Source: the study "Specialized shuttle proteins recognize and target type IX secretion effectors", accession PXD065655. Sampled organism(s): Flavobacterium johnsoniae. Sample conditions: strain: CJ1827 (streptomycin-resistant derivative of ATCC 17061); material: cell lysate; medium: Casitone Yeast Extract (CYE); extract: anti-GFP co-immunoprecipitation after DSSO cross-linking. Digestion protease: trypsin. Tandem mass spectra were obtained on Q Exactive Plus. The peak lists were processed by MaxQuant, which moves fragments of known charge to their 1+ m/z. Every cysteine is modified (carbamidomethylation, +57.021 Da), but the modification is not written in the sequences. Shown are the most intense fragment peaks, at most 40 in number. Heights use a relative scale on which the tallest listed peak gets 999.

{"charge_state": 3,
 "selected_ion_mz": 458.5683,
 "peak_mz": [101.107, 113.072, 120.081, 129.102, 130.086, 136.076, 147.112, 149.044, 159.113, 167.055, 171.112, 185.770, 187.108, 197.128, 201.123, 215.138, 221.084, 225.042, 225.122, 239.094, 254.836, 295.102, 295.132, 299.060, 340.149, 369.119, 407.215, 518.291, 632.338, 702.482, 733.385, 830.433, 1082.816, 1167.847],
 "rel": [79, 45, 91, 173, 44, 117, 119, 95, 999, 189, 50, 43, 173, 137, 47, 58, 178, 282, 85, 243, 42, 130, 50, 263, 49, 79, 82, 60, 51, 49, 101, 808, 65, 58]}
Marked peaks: y1 +K at 147.112, y5 at 518.291, y6 +N at 632.338, y7 +T at 733.385, y8 +P at 830.433, b2 +SV at 187.108, y1-H2O at 129.102, y1-NH3 at 130.086, y8-NH3++ at 407.215, a2 at 159.113, K immonium at 101.107
Top candidate: SVELDPTNEGGKK
Confidence: 99%
Calculated mass: 1372.6834 Da
Precursor error: -0.3 ppm
Explained intensity: 52%
Backbone bonds with an ion: 6 of 12
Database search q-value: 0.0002
Protein: CubicO group peptidase, beta-lactamase class C family (SAMN05444388_11120, A0A1M5T7T5)
Neutral mass: 1372.683 Da
Order taken from the database: S1-V2, E3-D5, E9-K12